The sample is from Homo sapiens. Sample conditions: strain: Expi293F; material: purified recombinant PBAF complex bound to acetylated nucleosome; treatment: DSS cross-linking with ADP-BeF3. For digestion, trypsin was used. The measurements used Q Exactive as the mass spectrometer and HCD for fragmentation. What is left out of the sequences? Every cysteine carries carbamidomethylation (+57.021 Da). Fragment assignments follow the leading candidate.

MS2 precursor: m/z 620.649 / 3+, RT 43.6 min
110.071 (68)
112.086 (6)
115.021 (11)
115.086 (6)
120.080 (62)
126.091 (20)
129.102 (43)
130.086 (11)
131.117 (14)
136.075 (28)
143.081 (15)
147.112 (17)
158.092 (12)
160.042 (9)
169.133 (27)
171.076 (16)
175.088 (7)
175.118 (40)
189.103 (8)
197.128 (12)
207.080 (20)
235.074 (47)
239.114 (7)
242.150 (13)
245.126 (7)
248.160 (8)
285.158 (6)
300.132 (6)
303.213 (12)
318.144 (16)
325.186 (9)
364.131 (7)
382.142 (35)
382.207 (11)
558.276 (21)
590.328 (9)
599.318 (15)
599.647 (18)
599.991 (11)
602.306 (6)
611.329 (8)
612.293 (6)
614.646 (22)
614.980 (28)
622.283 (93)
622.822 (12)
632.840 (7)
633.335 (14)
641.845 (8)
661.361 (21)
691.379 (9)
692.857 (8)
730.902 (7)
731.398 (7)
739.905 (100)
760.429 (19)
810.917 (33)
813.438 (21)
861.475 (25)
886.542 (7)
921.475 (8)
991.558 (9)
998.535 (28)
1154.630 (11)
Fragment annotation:
ion	m/z
y1	175.12
y5	590.33
y6	661.36
y7	760.43
y8	861.48
y9	998.54
y11	1154.63
y12(2+)	641.85
y13(2+)	691.38
y14(2+)	739.91
y15(2+)	813.44
b2	235.07
b3	382.14
y1-NH3	158.09
y2-NH3	245.13
y12-H2O(2+)	632.84
y12-NH3(2+)	633.34
y14-H2O(2+)	730.90
y14-NH3(2+)	731.40
b2-CH4SO	171.08
b3-CH4SO	318.14
b3-H2O	364.13
a2	207.08
p-CH4SO(3+)	599.32
p-H2O(3+)	614.65
p-NH3(3+)	614.98
int. PV-CO	169.13
int. PV	197.13
int. HT	239.11
int. PVQ	325.19
int. PVQG	382.21
imm. H	110.07
imm. R-NH3	112.09
imm. F	120.08
p-CH4SO(3+) 13C	599.65
Proposed peptide: M[Oxidation]SFPVQGVHTVAQTVSR
ID confidence: high, 99%
Mods: oxidation on M1
Chemical formula: C80H130N24O25S
Intensity explained: 63%
Cleavages seen: 11 of 16
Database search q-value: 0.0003
Source protein: AT-rich interactive domain-containing protein 2 (ARID2, Q68CP9)
Organism: Homo sapiens
Cleavage: one end was not made by the enzyme
Residues the ladder does not order: M1-S2, G7-V8, Q13-S16